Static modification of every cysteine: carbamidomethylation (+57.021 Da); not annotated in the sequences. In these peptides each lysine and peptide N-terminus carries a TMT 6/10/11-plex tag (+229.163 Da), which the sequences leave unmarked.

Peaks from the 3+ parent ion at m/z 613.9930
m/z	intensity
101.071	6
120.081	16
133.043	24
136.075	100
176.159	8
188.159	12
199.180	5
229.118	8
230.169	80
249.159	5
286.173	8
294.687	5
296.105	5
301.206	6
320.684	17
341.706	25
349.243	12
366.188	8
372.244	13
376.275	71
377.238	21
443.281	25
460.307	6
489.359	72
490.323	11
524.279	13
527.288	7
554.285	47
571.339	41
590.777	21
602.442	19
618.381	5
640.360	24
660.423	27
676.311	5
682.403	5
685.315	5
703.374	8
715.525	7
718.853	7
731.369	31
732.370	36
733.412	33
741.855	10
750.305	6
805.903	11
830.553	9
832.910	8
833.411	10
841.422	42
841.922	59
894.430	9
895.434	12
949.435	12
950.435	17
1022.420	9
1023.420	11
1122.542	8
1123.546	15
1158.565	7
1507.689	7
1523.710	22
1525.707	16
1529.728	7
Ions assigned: nothing assigned
Likeliest peptide: unknown

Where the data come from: Sample: Homo sapiens. The sample: strain: A549; material: cells; time: 3 days after transfection; medium: DMEM with 10% fetal calf serum; mixed conditions: siControl and siKMT9alpha knock-down, 4 replicates each. Enzyme used for proteolysis: trypsin. Acquired on Q Exactive with HCD.